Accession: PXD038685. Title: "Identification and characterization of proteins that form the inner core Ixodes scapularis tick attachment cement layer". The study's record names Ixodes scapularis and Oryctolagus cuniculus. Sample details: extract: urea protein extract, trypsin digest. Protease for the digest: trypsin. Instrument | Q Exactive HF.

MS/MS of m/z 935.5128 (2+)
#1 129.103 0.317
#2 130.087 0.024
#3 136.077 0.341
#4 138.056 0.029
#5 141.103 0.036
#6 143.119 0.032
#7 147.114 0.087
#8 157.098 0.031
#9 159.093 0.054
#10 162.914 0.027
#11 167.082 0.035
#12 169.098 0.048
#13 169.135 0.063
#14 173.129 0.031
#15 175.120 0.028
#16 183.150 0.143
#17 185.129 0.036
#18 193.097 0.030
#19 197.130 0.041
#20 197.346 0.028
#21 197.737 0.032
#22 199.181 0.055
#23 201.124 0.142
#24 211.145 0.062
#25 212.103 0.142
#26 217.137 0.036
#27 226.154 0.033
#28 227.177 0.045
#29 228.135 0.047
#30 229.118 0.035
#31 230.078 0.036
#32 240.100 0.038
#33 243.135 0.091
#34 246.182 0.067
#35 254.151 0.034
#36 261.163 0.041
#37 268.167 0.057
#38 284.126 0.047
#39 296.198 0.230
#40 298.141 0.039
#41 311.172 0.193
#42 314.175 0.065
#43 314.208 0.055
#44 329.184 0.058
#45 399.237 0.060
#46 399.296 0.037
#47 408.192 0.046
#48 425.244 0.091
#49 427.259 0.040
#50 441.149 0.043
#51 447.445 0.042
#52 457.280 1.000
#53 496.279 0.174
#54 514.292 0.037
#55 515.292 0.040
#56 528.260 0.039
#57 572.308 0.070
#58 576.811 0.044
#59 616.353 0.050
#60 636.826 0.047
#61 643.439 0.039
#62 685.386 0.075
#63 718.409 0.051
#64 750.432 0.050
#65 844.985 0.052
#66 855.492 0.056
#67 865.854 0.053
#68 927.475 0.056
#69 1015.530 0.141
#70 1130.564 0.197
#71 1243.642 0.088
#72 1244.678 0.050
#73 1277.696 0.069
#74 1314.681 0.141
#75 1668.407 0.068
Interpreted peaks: 147.11 = y1, 246.18 = y2, 457.28 = y4, 572.31 = y5, 685.39 = y6, 1130.56 = y10, 1243.64 = y11, 1314.68 = y12, 201.12 = b2, 314.21 = b3, 855.49 = b8, 1015.53 = b9, 129.10 = y1-H2O, 130.09 = y1-NH3, 296.20 = b3-H2O, 173.13 = a2, 311.17 = int(PNV), 314.18 = int(LEA), 427.26 = int(LLEA)
Assignment: LSLLEAIDC[Carbamidomethyl]GLLDPNVK [0.99]
Calculated monoisotopic mass: 1868.9918 Da
Precursor mass error: +10.3 ppm
Backbone bonds with an ion: 12 of 16
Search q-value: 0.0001
Precursor neutral mass: 1869.011 Da